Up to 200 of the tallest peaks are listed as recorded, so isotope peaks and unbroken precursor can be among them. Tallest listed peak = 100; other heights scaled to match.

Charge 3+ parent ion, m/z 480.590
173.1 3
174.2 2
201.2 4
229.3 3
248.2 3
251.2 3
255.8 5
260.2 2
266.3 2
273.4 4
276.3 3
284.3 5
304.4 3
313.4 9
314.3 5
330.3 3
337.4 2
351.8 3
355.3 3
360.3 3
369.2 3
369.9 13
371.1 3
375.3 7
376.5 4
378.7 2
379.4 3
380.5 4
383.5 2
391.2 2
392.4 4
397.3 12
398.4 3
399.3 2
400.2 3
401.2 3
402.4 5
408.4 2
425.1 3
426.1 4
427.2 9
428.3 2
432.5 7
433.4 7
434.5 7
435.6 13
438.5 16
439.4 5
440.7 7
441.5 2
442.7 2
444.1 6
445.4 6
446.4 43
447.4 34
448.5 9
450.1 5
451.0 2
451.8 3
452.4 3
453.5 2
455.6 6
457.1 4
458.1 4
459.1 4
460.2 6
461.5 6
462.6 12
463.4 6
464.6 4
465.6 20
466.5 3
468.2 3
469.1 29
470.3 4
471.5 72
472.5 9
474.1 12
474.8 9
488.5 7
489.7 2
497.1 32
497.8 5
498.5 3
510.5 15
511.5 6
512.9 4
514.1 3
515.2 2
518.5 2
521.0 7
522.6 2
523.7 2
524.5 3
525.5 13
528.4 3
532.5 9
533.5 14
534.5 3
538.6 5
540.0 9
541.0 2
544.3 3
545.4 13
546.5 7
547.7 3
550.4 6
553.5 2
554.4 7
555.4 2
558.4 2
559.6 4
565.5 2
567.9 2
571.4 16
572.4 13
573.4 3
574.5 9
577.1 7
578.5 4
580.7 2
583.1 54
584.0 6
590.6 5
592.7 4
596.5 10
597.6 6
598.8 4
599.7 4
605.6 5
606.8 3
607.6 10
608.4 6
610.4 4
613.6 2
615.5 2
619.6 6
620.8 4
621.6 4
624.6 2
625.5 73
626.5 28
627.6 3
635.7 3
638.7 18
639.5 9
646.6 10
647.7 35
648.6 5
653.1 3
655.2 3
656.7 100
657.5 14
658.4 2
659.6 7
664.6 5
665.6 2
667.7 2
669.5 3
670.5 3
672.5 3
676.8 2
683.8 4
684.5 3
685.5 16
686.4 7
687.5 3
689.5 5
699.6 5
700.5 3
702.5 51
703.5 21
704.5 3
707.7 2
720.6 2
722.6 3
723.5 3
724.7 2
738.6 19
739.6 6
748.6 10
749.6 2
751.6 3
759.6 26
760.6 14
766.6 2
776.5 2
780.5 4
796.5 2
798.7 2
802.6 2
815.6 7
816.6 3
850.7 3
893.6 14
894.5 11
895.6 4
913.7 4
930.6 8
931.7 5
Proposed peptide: KPESEMIDLIHK, 99%
Modified residues: none; Molecular formula: C63H106N16O20S; Theoretical neutral mass: 1438.7490 Da; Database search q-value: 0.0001; Observed mass: 1438.748 Da; Order not fixed by the main ion series: P2-E5
Labelled peaks:
m/z 284.3: y2+
m/z 313.4: y5++
m/z 369.9: y6++
m/z 397.3: y3+
m/z 398.4: y3+ iso1
m/z 435.6: y7++
m/z 474.8: p-H2O+++
m/z 510.5: y4+
m/z 511.5: y4+ iso1
m/z 571.4: b5+
m/z 625.5: y5+
m/z 626.5: y5+ iso1
m/z 638.7: b11-H2O++
m/z 647.7: b11++
m/z 656.7: y11++
m/z 702.5: b6+
m/z 703.5: b6+ iso1
m/z 738.6: y6+
m/z 739.6: y6+ iso1
m/z 815.6: b7+
m/z 816.6: b7+ iso1
m/z 930.6: b8+
m/z 931.7: b8+ iso1

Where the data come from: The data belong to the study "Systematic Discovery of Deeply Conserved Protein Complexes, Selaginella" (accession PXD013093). Species: Selaginella moellendorffii. Recorded for this sample: run type: fraction series; material: green tissue; extract: native protein extract, size exclusion chromatography; fraction: SEC fraction 26. Digestion was done with trypsin. Measured on Orbitrap Fusion Lumos. Fragments were measured at unit resolution, so match them within 0.5 m/z.